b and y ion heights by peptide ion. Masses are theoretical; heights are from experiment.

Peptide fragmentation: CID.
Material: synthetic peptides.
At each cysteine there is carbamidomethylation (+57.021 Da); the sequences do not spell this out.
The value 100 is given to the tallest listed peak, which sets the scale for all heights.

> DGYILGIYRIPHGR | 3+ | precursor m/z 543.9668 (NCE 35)
732.39:2 <b7>
729.42:12 <y12^2+>
647.89:83 <y11^2+>
619.31:2 <b6>
591.35:97 <y10^2+>
582.82:2 <b10^2+>
579.34:2 <y5>
562.29:9 <b5>
534.81:100 <y9^2+>
526.28:15 <b9^2+>
506.30:11 <y8^2+>
466.25:14 <y4>
449.20:28 <b4>
369.20:2 <y3>
368.22:2 <y6^2+>
336.12:27 <b3>

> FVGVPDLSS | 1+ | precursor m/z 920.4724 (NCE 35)
815.43:21 <b8>
728.40:26 <b7>
674.34:12 <y7>
617.31:3 <y6>
615.31:2 <b6>
518.25:100 <y5>
500.29:6 <b5>
403.23:3 <b4>

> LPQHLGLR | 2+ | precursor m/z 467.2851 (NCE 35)
820.48:4 <y7>
759.45:3 <b7>
723.43:16 <y6>
646.37:2 <b6>
595.37:23 <y5>
589.35:6 <b5>
476.26:3 <b4>
458.31:48 <y4>
410.74:100 <y7^2+>
362.22:7 <y6^2+>
345.22:13 <y3>
339.20:2 <b3>
298.19:2 <y5^2+>
211.14:2 <b2>
175.12:4 <y1>

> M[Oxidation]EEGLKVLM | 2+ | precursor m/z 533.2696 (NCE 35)
918.50:6 <y8>
916.48:100 <b8>
803.40:74 <b7>
789.45:39 <y7>
704.33:22 <b6>
660.41:57 <y6>
603.39:6 <y5>
576.23:49 <b5>
490.31:46 <y4>
463.15:11 <b4>
459.75:6 <y8^2+>
458.74:64 <b8^2+>
406.13:26 <b3>
402.20:18 <b7^2+>
395.23:1 <y7^2+>
362.21:8 <y3>
277.09:21 <b2>
263.14:31 <y2>

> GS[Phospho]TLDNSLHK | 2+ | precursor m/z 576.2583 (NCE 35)
1005.40:23 <b9>
927.49:1 <y8>
868.34:12 <b8>
826.44:35 <y7>
755.26:2 <b7>
713.36:57 <y6>
668.23:2 <b6>
598.33:62 <y5>
554.19:75 <b5>
547.75:49 <y9^2+>
503.21:11 <b9^2+>
484.29:20 <y4>
464.25:100 <y8^2+>
439.16:13 <b4>
413.72:8 <y7^2+>
397.26:4 <y3>
326.07:8 <b3>
284.17:20 <y2>